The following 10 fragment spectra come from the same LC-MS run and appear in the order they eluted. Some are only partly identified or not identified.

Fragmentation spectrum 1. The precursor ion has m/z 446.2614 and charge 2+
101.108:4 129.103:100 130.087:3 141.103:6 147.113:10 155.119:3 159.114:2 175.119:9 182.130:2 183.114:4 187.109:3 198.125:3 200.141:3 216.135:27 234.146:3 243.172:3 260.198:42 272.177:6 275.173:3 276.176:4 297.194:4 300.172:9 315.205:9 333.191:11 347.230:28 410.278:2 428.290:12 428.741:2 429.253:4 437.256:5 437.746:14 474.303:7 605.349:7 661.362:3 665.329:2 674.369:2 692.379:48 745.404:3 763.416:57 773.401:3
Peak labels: {"y1": 175.12, "y4": 474.30, "y5": 605.35, "y6": 692.38, "y7": 763.42, "b2": 200.14, "y6-H2O": 674.37, "y7-H2O": 745.40, "b2-H2O": 182.13, "b2-NH3": 183.11, "a1": 101.11, "parent-H2O(2+)": 437.26, "parent-NH3(2+)": 437.75}
Candidate sequences:
- KASMSIVR | almost certain, 99%
Modifications: none
Theoretical neutral mass: 890.5008 Da
Cleavages seen: 5 of 7

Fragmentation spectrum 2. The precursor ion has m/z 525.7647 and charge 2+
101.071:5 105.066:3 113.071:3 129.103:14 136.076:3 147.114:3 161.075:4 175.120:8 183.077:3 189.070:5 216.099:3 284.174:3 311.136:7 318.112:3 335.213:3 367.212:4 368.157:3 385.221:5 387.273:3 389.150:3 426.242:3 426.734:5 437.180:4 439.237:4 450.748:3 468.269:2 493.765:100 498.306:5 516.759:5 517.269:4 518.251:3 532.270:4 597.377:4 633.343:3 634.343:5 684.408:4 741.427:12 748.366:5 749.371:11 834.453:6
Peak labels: {"y1": 175.12, "y6(2+)": 367.21, "b2": 189.07, "b3": 318.11, "b4": 389.15, "y4-NH3": 532.27, "y6-CH4SO(2+)": 335.21, "a2": 161.08, "parent-CH4SO(2+)": 493.77, "parent-H2O(2+)": 516.76}
Candidate sequences:
- GMEALAM[+15.9949]RR | highly likely, 90%
Modifications: oxidation on M7
Theoretical neutral mass: 1049.5110 Da
Cleavages seen: 4 of 8

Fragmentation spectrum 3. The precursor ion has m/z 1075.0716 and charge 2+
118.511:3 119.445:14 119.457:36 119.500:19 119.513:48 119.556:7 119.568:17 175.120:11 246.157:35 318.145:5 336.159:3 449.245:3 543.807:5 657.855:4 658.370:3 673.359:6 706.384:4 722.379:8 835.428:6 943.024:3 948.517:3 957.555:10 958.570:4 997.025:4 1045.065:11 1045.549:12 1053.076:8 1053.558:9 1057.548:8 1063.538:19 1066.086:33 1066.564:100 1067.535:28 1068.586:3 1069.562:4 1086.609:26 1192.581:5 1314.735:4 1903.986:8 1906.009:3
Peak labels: {"y1": 175.12, "y2": 246.16, "y6": 673.36, "y8": 957.56, "y9": 1086.61, "y9(2+)": 543.81, "y11": 1314.74, "y11(2+)": 657.86, "y12(2+)": 722.38, "y16(2+)": 943.02, "b3": 336.16, "b4": 449.25, "b6": 706.38, "b7": 835.43, "b8": 948.52, "b9": 1063.54, "b10": 1192.58, "b16": 1903.99, "y9-H2O": 1068.59, "y9-NH3": 1069.56, "b3-H2O": 318.15, "parent-H2O(2+)": 1066.09, "parent-NH3(2+)": 1066.56}
Candidate sequences:
- YTALKEELDEKRANLEAR | almost certain, 99%
Modifications: none
Theoretical neutral mass: 2148.1175 Da
Cleavages seen: 11 of 17

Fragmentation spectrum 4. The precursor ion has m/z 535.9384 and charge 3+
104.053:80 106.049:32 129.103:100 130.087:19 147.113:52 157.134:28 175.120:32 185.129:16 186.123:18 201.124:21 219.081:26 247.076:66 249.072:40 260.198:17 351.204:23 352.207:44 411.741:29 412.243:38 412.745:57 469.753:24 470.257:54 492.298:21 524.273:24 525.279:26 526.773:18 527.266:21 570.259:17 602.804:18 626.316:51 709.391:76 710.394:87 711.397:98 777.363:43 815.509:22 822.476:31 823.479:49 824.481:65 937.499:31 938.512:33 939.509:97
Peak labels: {"y1": 175.12, "y7": 777.36, "y11(2+)": 602.80, "b6-H2O": 570.26, "immonium M": 104.05}
Candidate sequences:
- QSSVADIKGVEMADR | about even, 60%
Probable co-eluting peptide: MDIGKFTEK, charge 2, m/z 534.77; its peaks: y1 147.11, b2 247.08, y4 524.27, y6 709.39, y7 822.48, y8 937.50

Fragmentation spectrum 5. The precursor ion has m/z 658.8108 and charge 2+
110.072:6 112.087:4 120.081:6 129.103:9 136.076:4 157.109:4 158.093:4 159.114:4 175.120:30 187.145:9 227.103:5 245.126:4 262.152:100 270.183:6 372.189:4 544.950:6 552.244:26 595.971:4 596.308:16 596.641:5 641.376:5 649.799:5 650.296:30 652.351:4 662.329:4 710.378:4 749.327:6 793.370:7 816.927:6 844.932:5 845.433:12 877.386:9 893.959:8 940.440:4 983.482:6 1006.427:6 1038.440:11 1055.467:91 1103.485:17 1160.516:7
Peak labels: {"y1": 175.12, "y2": 262.15, "y9": 1160.52, "b5": 662.33, "b6": 793.37, "b7": 940.44, "b8": 1055.47, "y1-H2O": 157.11, "y1-NH3": 158.09, "y2-NH3": 245.13, "b8-NH3": 1038.44, "parent-H2O(2+)": 649.80, "parent-NH3(2+)": 650.30, "immonium R-NH3": 112.09, "immonium F": 120.08, "immonium Y": 136.08}
Candidate sequences:
- RENVYMFDSR | almost certain, 99%
Modifications: none
Theoretical neutral mass: 1315.5979 Da
Cleavages seen: 6 of 9
Probable co-eluting peptide: TLPEQDSGEWR, charge 2, m/z 659.31; its peaks: y6 749.33, y7 877.39, y8 1006.43, y9 1103.49

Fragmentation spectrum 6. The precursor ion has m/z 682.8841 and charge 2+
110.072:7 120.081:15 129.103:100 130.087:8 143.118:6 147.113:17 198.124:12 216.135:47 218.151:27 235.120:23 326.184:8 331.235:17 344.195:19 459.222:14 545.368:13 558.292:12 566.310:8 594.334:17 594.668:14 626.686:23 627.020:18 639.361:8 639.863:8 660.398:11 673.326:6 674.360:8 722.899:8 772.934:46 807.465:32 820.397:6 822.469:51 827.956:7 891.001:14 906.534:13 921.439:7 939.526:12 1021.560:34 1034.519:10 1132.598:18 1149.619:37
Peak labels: {"y1": 147.11, "y2": 218.15, "y3": 331.24, "y5": 545.37, "y6": 660.40, "y7": 807.47, "y8": 906.53, "y9": 1021.56, "y10": 1149.62, "y11(2+)": 639.36, "b2": 216.14, "b3": 344.20, "b4": 459.22, "b5": 558.29, "b8": 921.44, "b9": 1034.52, "y1-H2O": 129.10, "y1-NH3": 130.09, "y10-NH3": 1132.60, "y10-H2O(2+)": 566.31, "b2-H2O": 198.12, "b3-H2O": 326.18, "parent-NH3(2+)": 674.36, "immonium F": 120.08, "y11(2+) M+1": 639.86}
Candidate sequences:
- SKQDVFDTIIAK | highly likely, 90%
Modifications: none
Theoretical neutral mass: 1363.7347 Da
Cleavages seen: 11 of 11

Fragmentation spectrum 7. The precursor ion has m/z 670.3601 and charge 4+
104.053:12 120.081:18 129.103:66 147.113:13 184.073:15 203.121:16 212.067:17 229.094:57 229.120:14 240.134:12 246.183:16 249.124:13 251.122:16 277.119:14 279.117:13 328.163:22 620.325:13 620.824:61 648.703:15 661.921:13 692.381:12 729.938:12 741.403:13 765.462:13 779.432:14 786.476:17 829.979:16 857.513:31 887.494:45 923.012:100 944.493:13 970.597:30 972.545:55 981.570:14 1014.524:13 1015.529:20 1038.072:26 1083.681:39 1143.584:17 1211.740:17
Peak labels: {"y1": 147.11, "y13(2+)": 729.94, "y14(2+)": 765.46, "y15(2+)": 829.98, "y16(2+)": 887.49, "y17(2+)": 923.01, "y18(2+)": 972.55, "y18(3+)": 648.70, "y19(2+)": 1038.07, "y19(3+)": 692.38, "y20(3+)": 741.40, "b2": 229.09, "b3": 328.16, "y1-H2O": 129.10, "b2-NH3": 212.07, "int VE": 229.12, "int EF-CO": 249.12, "int FM-CO": 251.12, "int EF": 277.12, "int FM": 279.12, "immonium M": 104.05, "immonium F": 120.08}
Candidate sequences:
- NNVEFMVADEASLKALKEDLASRK | highly likely, 90%
Modifications: none
Theoretical neutral mass: 2677.3745 Da
Cleavages seen: 11 of 23
Probable co-eluting peptide: KQLLAALQDIVK, charge 2, m/z 670.42; its peaks: y2 246.18, y7 786.48, y8 857.51, y9 970.60, y10 1083.68, y11 1211.74

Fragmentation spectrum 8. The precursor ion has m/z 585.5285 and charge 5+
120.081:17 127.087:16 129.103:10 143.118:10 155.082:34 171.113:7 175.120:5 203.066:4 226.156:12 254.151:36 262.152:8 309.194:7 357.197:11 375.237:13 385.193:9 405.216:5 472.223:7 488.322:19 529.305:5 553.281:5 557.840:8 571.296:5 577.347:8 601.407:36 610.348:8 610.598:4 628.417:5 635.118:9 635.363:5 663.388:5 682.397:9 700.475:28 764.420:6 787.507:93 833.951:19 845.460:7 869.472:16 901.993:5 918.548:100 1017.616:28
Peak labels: {"y1": 175.12, "y5": 628.42, "y11(2+)": 682.40, "y14(2+)": 833.95, "y15(2+)": 869.47, "b2": 171.11, "a2": 143.12, "immonium F": 120.08}
Candidate sequences:
- VAFFRPIINQASTDVRDHDINLILR | highly likely, 90%
Modifications: none
Theoretical neutral mass: 2922.5828 Da
Cleavages seen: 6 of 24
Probable co-eluting peptide: GPVMSVLLLSR, charge 2, m/z 586.35; its peaks: b2 155.08, b3 254.15, y2 262.15, y3 375.24, b4 385.19, b5 472.22, y4 488.32, b6 571.30, y5 601.41, y6 700.48, y7 787.51, y8 918.55, y9 1017.62

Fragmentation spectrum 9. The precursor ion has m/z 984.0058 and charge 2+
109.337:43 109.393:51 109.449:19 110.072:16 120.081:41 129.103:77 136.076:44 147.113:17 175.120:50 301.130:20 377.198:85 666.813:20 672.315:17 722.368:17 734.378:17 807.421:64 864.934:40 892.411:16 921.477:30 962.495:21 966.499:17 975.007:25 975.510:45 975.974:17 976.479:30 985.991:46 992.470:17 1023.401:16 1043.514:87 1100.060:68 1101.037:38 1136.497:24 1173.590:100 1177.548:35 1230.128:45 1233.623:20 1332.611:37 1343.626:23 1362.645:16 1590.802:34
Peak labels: {"y1": 175.12, "y3": 377.20, "y9": 975.51, "y11": 1233.62, "y12": 1362.65, "b6": 734.38, "b8": 992.47, "b14": 1590.80, "parent-H2O(2+)": 975.01, "immonium Y": 136.08}
Candidate sequences:
- ALRYTEEEIATVVDAMR | highly likely, 90%
Modifications: none
Theoretical neutral mass: 1965.9830 Da
Cleavages seen: 5 of 16

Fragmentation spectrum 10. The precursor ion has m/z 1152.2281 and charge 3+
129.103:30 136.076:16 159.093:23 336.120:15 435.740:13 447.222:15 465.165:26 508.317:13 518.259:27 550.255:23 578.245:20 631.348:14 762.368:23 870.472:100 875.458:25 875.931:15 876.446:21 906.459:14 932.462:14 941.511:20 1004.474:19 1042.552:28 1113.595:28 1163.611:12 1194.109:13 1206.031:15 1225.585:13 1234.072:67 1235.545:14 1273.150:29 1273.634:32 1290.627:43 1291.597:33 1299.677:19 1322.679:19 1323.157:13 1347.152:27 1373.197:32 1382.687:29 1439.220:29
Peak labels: {"y4": 508.32, "y16(2+)": 1004.47, "y21(2+)": 1234.07, "y22(2+)": 1290.63, "y23(2+)": 1347.15, "y24(2+)": 1382.69, "y25(2+)": 1439.22, "b3": 336.12, "b4": 465.17, "b5": 578.25, "b7": 762.37, "b8": 875.46, "y1-H2O": 129.10, "a5": 550.26, "immonium Y": 136.08, "immonium W": 159.09}
Candidate sequences:
- YGDEILALLGTADDHPVLHEMWHMSDLFTK | highly likely, 90%
Modifications: none
Theoretical neutral mass: 3453.6373 Da
Cleavages seen: 9 of 29

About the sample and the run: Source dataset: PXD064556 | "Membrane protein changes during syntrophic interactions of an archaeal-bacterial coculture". Species in the dataset: Nitratidesulfovibrio vulgaris str. Hildenborough and Methanococcus maripaludis S2. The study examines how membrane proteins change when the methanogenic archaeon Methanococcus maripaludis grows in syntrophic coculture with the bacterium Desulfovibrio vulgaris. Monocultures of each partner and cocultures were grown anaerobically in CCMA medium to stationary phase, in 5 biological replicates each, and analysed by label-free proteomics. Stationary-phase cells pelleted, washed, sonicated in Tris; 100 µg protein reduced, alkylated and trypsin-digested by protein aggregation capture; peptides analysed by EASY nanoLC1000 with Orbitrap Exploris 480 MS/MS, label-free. Proteolytic enzyme: trypsin. Instrument: Orbitrap Exploris 480; fragmentation: HCD.